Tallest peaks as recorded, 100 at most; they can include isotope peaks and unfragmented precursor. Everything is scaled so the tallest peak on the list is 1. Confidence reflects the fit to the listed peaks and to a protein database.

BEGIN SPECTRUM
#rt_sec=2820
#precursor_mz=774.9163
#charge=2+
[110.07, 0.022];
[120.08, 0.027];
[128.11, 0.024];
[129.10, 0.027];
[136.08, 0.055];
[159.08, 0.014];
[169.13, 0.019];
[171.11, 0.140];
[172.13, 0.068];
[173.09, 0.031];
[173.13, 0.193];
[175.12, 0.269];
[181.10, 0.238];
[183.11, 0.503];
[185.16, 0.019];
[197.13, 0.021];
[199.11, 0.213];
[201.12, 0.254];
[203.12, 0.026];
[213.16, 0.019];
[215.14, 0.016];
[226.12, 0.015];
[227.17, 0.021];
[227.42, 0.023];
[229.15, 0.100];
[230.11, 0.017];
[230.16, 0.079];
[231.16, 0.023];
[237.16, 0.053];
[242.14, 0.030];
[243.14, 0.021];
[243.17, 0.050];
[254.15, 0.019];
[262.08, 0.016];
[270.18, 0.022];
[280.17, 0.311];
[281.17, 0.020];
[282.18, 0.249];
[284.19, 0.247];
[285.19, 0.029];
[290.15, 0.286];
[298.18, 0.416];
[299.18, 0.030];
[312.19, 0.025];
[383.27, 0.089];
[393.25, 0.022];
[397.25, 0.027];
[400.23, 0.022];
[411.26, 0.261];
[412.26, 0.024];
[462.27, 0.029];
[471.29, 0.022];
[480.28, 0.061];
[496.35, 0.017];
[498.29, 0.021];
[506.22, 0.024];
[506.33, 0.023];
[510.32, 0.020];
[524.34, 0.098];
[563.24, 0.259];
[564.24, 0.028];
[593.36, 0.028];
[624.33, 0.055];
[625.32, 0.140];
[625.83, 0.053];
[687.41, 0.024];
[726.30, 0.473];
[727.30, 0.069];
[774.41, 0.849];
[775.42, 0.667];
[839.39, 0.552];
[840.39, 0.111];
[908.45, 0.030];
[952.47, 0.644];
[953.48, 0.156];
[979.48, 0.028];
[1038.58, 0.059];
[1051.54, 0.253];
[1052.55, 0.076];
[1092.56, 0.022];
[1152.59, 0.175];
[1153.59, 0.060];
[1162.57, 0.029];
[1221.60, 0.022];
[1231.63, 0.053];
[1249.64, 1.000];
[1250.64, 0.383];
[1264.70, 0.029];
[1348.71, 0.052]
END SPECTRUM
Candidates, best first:
#1 VTVPTVIIYGTDDR [confident]
Modifications: none | Chemical formula: C69H113N17O23 | Theoretical neutral mass: 1547.8195 Da | Mass error: -1.0 ppm | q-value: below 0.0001 | Taxon: Myxococcus xanthus | Neutral mass: 1547.818 Da | Order not shown by the fragments: V1-T2, T11-D12
Labelled peaks:
Imm-Y	136.08
internal GT	159.08
internal VP-CO	169.13
internal PT-CO	171.11
a2	173.13
y1	175.12
internal PT-H2O	181.10
b2-H2O	183.11
internal VI-CO	185.16
internal VP	197.13
internal PT	199.11
b2	201.12
internal VI	213.16
internal II	227.17
internal TVP-H2O	280.17
internal TVP-H2O isotope	281.17
b3-H2O	282.18
y2	290.15
internal TVP	298.18
internal TVP isotope	299.18
b4	397.25
internal PTVI	411.26
internal PTVI isotope	412.26
b5-H2O	480.28
b5	498.29
y4	506.22
internal PTVII	524.34
y5	563.24
y11++	625.32
y11++ isotope	625.83
internal PTVIIY	687.41
y6	726.30
y6 isotope	727.30
y7	839.39
y7 isotope	840.39
y8	952.47
y8 isotope	953.48
y9	1051.54
y9 isotope	1052.55
y10	1152.59
y10 isotope	1153.59
y11-H2O	1231.63
y11	1249.64
y11 isotope	1250.64
y12	1348.71

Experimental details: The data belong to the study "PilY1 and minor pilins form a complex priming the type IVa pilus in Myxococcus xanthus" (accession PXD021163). Biological source: Myxococcus xanthus DK 1622. Conditions of this sample: strain: DK1622 derivative. Protein cleavage by trypsin. The measurements were made on Q Exactive.